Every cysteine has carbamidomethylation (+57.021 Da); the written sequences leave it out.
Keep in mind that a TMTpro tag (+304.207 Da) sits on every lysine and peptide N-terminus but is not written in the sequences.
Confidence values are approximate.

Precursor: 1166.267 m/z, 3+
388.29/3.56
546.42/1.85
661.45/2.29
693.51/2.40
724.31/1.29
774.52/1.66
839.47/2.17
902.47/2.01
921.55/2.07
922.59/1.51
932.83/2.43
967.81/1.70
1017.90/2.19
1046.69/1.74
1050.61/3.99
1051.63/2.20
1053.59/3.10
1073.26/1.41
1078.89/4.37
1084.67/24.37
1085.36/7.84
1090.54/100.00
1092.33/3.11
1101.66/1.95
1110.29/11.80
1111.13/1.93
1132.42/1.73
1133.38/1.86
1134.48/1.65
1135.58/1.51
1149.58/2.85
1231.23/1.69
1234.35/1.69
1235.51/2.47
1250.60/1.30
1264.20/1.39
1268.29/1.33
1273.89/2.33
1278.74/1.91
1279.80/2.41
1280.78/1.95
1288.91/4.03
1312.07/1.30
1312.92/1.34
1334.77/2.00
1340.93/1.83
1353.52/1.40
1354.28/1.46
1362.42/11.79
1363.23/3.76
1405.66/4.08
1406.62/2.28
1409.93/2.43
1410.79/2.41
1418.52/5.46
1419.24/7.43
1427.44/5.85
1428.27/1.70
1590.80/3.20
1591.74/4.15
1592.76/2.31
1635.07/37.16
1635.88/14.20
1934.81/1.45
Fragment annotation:
661.45: y3+ +KPL
921.55: y5+ +FL
1149.58: y7+ +NN
1235.51: b8+
1405.66: b10+ +GL
1591.74: b11+ +W
1053.59: b16++
1110.29: b17++ +I
1288.91: b20++ +ENN
1362.42: b21++ +F
1635.07: b23++ +LK
1090.54: b23+++
902.47: b13-H2O++
1279.80: b20-H2O++
922.59: y5+ 13C
1406.62: b10+ 13C
1592.76: b11+ 13C
Suggested sequence: DNENDNQTGLWTELGNIENNFLKPL
Chance of being right: 90%
PTMs: only the fixed ones; Theoretical neutral mass: 3495.7767 Da; Explained intensity: 57%; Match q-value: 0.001; From protein: Glomulin (GLMN, Q92990); Organism: Homo sapiens; Neutral mass: 3495.779 Da; Order not fixed by the main ion series: D1-T8, G9-L10, T12-N16, P24-L25

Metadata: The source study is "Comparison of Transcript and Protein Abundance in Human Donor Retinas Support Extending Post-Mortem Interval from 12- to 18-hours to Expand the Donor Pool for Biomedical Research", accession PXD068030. Derived from Homo sapiens. Experimental condition: material: retina (macular punch inferior to fovea); mixed in multiplex: post-mortem interval 12 h and 18 h, 7 donors; fraction: high pH fraction 27% acetonitrile. Digestion: trypsin. Fragmentation was carried out by CID, with Orbitrap Eclipse as the instrument. Fragments were measured at unit resolution, so match them within 0.5 m/z.